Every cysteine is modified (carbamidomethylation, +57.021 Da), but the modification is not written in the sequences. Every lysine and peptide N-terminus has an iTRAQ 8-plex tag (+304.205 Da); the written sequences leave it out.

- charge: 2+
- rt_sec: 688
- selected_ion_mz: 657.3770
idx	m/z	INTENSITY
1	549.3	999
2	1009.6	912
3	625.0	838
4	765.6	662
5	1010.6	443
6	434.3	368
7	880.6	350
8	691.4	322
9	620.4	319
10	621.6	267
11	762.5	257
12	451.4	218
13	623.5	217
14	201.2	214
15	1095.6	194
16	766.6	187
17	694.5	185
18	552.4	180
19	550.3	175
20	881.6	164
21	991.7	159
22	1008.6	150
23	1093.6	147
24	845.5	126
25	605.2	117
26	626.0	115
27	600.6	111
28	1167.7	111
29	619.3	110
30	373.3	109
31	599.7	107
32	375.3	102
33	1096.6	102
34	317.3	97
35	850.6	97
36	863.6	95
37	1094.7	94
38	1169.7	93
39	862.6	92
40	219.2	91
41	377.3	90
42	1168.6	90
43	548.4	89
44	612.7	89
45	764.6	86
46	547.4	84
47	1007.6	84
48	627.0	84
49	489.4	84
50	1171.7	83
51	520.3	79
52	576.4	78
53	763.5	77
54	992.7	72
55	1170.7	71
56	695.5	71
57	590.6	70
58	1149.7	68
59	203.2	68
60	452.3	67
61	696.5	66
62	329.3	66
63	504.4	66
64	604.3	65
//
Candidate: EDAAATK (prob. 0.99)
Matched intensity: 44% | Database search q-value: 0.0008 | Protein: Kinectin 1 (Ktn1, A0A8I6A4W2) | Residues: 348-354 | Neutral mass: 1312.739 Da
Annotated peaks: b2 = 549.3, y5 = 765.6, b1 = 434.3, y6 = 880.6, b4 = 691.4, b3 = 620.4, b5 = 762.5, y1 = 451.4, y3 = 623.5, y5 M+1 = 766.6, y4 = 694.5, y2 = 552.4, b2 M+1 = 550.3, y6 M+1 = 881.6, b6-H2O = 845.5, b6 or y6-NH3 = 863.6, y6-H2O = 862.6, b5 M+1 = 763.5, y4 M+1 = 695.5, y1 M+1 = 452.3

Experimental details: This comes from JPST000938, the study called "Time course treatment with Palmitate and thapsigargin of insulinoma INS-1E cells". In terms of species, the sample is from Rattus rattus. Recorded for this sample: material: INS-1E insulinoma cells; strain: INS-1E. Digestion: trypsin. Precursors were fragmented using CID; instrument: LTQ Orbitrap Velos. MS2 resolution: low (0.5 m/z tolerance).